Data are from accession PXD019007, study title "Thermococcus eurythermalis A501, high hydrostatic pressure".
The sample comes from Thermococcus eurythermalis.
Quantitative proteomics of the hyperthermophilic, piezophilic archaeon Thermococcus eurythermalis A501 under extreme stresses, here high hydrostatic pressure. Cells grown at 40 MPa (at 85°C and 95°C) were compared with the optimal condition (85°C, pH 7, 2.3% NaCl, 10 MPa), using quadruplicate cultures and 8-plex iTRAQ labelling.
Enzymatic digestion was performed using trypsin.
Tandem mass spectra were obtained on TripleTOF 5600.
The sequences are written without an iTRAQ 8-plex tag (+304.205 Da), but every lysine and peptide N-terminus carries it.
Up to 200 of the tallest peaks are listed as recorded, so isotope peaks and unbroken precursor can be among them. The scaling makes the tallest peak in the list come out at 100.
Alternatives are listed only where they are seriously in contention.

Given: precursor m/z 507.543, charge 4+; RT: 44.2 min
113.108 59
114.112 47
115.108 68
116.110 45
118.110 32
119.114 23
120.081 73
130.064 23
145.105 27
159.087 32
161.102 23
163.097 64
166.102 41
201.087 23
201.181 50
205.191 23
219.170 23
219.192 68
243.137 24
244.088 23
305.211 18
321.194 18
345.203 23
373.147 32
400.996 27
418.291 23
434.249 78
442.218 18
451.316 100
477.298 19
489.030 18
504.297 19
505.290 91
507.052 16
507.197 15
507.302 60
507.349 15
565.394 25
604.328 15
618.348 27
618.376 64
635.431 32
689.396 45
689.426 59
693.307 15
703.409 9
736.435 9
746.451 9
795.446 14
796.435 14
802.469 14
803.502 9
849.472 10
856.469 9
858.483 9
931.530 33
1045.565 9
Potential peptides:
1. EALAIENFAEALK [very strong]
Theoretical neutral mass: 2026.1560 Da | Matched intensity: 44% | Protein match: Thermosome subunit (TEU_07875, A0A097QUV3) | Residues: 433-445
Assignments: reporter ion 113.108, reporter ion 114.112, reporter ion 115.108, reporter ion 116.110, reporter ion 118.110, reporter ion 119.114, tag ion 305.211, b1 434.249, y1 451.316, a2 477.298, b2 505.290, y8-H2O^2 604.328, b3 618.376, y3 635.431, b4 689.426, y4-H2O 746.451, b6 931.530, b7 1045.565